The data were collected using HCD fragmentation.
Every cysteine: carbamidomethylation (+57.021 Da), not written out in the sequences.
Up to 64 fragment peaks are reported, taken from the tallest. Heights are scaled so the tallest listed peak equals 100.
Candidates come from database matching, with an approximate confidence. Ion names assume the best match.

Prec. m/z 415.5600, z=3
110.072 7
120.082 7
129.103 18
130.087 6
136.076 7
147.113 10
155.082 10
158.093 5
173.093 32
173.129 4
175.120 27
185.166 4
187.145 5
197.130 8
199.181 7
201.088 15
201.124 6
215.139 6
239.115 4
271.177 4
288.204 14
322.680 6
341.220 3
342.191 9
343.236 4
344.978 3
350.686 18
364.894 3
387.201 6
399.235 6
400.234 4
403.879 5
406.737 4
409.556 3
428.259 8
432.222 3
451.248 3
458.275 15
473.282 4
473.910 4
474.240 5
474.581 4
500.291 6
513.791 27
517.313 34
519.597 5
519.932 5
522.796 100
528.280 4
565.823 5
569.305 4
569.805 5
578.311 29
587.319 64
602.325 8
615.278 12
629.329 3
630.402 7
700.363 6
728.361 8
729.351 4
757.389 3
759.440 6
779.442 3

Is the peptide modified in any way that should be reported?
Yes. Mods: deamidation on Q2.

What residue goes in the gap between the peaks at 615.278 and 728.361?
The observed gap, 113.083, agrees with the residue mass of leucine or isoleucine (L/I), 113.084.

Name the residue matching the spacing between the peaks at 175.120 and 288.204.
Gap: 113.084 | Match: leucine or isoleucine (L/I) | Residue mass: 113.084

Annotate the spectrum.
175.120 (y1 +R); 288.204 (y2 +L); 517.313 (y4 +TQ); 630.402 (y5 +L); 759.440 (y6 +E); 458.275 (y7++ +R); 522.796 (y8++ +E); 587.319 (y9++ +Q[Deamidated]); 201.088 (b2 +AQ[Deamidated]); 615.278 (b5 +ERE); 728.361 (b6 +L); 158.093 (y1-NH3); 271.177 (y2-NH3); 399.235 (y3-NH3); 500.291 (y4-NH3); 513.791 (y8-H2O++); 578.311 (y9-H2O++); 173.093 (a2); 700.363 (a6); 409.556 (precursor-H2O+++); 187.145 (internal LT-CO); 197.130 (internal LT-H2O); 215.139 (internal LT); 528.280 (internal EREL)

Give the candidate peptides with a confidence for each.
1. AQ[Deamidated]ERELTQLR	99%

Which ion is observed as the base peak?
That peak, m/z 522.796, is y8++: the last 8 residues (ERELTQLR), charge 2+.

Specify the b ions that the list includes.
b2, b5 and b6.